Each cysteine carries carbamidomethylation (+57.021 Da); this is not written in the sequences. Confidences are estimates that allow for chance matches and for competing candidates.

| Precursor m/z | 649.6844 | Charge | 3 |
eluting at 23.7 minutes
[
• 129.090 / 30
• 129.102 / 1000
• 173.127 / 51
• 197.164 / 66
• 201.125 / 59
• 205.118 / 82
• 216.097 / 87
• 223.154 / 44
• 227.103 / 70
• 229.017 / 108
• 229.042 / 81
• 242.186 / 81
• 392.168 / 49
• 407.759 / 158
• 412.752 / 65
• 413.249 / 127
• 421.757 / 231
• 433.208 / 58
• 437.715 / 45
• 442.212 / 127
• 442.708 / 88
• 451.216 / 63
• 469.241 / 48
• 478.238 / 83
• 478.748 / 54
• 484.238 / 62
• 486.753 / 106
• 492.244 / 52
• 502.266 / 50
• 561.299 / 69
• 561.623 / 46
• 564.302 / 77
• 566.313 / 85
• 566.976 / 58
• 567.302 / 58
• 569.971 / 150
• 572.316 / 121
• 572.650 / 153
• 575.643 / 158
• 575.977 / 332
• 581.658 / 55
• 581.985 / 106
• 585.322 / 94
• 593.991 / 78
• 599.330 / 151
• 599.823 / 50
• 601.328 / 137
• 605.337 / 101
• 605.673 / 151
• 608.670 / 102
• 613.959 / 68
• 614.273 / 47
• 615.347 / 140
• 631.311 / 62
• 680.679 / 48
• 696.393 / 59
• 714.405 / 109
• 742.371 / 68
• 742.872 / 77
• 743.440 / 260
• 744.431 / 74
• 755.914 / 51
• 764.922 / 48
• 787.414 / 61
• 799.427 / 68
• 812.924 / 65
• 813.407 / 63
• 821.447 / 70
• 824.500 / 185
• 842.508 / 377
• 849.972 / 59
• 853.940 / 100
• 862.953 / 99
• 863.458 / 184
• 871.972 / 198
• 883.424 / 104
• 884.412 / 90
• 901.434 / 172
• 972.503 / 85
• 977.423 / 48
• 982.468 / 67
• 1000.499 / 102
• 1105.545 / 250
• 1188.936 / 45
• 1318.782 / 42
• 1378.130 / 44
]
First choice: KISQGTKVPEEKTTNTVS
Reliability: 0.90
Mods: none
Calculated mass: 1946.0320 Da
From protein: Protein kinase C beta type (PRKCB, P05771)
Position in protein: 309-326
Protein's organism: Homo sapiens
Residues whose order the peaks leave open: K1-I2, S3-T6, P9-E11, K12-N15, V17-S18
Ion assignments: 205.118 [y2], 1105.545 [y10], 242.186 [b2], 615.347 [b6], 743.440 [b7], 842.508 [b8], 421.757 [b8(2+)], 599.330 [b11(2+)], 821.447 [b15(2+)], 871.972 [b16(2+)], 824.500 [b8-H2O], 412.752 [b8-H2O(2+)], 413.249 [b8-NH3(2+)], 755.914 [b14-NH3(2+)], 812.924 [b15-NH3(2+)], 862.953 [b16-H2O(2+)], 863.458 [b16-NH3(2+)], 484.238 [internal PEEK]

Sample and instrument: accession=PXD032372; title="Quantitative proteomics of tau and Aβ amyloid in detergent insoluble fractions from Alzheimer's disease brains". The sample derives from Homo sapiens. The sample: material: frontal cortex; clinical group: Alzheimer's disease. The proteins underwent Lys-N digestion. Fragmentation was carried out by HCD, with Orbitrap Eclipse as the instrument.